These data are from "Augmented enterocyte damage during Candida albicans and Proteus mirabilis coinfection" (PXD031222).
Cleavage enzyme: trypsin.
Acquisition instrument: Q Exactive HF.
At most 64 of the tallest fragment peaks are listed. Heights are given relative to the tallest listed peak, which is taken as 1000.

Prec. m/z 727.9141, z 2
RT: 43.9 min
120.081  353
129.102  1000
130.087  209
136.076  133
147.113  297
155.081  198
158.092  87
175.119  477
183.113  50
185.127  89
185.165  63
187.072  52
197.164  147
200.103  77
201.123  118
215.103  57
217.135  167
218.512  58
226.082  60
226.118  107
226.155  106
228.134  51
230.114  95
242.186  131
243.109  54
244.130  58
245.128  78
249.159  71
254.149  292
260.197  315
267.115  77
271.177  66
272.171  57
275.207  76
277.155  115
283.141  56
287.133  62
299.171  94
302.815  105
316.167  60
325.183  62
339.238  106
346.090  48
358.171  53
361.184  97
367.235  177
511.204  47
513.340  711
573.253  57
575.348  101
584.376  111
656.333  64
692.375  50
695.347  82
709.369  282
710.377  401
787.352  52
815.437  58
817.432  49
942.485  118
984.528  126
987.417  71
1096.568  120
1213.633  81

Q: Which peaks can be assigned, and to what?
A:
* 147.11 = y1 +K
* 260.20 = y2 +L
* 513.34 = y5 +PGV
* 584.38 = y6 +A
* 984.53 = y10
* 1213.63 = y12 +TQ
* 242.19 = b2 +KI
* 942.49 = b9
* 1096.57 = b11 +PG
* 129.10 = y1-H2O
* 130.09 = y1-NH3
* 226.12 = int(APG)
* 254.15 = int(PGV)
* 287.13 = int(TQG)
* 367.24 = int(PGVL)

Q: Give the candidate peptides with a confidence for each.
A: KITQGDDLAPGVLK
Confidence in the match: 99%

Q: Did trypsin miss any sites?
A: Yes; the enzyme missed 1, after K1.

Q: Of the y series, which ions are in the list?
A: y1, y2, y5, y6, y10 and y12.

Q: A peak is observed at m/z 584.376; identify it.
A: m/z 584.376 represents y6, namely the last 6 residues (APGVLK), charge 1+.

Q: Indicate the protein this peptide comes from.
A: DNA-directed RNA polymerase subunit beta (rpoB, B4EYU9, Proteus mirabilis), residues 1035 to 1048.